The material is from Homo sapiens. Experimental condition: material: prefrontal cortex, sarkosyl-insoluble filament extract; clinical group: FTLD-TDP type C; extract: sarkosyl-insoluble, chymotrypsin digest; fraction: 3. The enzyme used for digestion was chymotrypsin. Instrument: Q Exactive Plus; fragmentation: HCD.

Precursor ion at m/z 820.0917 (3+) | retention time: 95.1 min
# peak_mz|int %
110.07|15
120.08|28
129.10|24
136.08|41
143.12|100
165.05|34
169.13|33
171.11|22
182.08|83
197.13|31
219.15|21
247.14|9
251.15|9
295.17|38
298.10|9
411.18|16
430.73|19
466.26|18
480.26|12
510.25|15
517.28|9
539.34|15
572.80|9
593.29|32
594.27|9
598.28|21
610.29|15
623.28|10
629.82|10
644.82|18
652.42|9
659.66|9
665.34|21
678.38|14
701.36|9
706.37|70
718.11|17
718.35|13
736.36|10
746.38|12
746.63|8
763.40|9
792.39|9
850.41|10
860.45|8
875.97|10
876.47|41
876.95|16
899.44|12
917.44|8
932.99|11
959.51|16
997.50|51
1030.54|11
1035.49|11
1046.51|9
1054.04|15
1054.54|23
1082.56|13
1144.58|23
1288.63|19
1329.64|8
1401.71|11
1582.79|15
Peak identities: y1 +Y = 182.08, y2 +I = 295.17, y7 = 917.44, y9 +NL = 1144.58, y11 +GQ = 1329.64, y11++ = 665.34, y14 +PGV = 1582.79, y18++ = 1046.51, b2 +GI = 171.11, b7 = 763.40, b8 +L = 876.47, b10 +PG = 1030.54, b20++ = 1082.56, y7-H2O = 899.44, b14-NH3++ = 706.37, a2 = 143.12, PV-CO internal = 169.13, PV internal = 197.13, HL internal = 251.15, C[Carbamidomethyl]H internal = 298.10, C[Carbamidomethyl]HL internal = 411.18, VC[Carbamidomethyl]HL internal = 510.25, PVVC[Carbamidomethyl]H internal = 593.29, immonium H = 110.07, immonium Y = 136.08
Best candidate: GIPVVC[Carbamidomethyl]HLPGVGQNLQDHLEIY
Assignment confidence: highly likely, 90%
Other candidates: nothing close
Modified residues: carbamidomethylation on C6
Calculated monoisotopic mass: 2457.2475 Da
Precursor error: +2.4 ppm
Bond coverage: 10 of 21
From protein: Choline dehydrogenase, mitochondrial (CHDH, Q8NE62)
Observed mass: 2457.253 Da
Order not fixed by the main ion series: G1-I2, P3-V4, V5-H7, P9-G10, G12-Q13, N14-L15, Q16-E20